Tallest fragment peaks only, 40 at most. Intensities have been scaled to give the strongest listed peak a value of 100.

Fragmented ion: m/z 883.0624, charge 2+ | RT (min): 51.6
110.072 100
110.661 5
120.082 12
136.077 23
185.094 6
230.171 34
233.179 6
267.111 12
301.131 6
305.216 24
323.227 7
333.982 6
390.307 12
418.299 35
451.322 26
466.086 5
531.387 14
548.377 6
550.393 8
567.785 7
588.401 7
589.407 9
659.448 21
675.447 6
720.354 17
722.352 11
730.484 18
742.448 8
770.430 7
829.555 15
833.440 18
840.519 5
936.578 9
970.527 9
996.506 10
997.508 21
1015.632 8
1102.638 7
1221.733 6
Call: [TMTpro]-LIQAVGESLVK[TMTpro], 99%
Modified residues: a TMTpro tag on the N-terminus and a TMTpro tag on K11; Formula: C68[13C]14H143N15[15N]4O22; Intensity explained: 32%; Protein: GRIP and coiled-coil domain-containing protein 2 (Gcc2, Q8CHG3); Protein positions: 773-783; Organism: Mus musculus; Measured neutral mass: 1764.110 Da
Interpreted peaks:
y1+: 451.322
y2+: 550.393
y6+: 936.578
b1+: 418.299
b2+: 531.387
b3+: 659.448
b4+: 730.484
b5+: 829.555
a1+: 390.307
cleaved tag: 305.216

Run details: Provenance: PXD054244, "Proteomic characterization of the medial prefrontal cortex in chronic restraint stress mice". Sample source (organism): Mus musculus. Recorded for this sample: material: medial prefrontal cortex. Protease: trypsin. These spectra were measured on Orbitrap Fusion Lumos.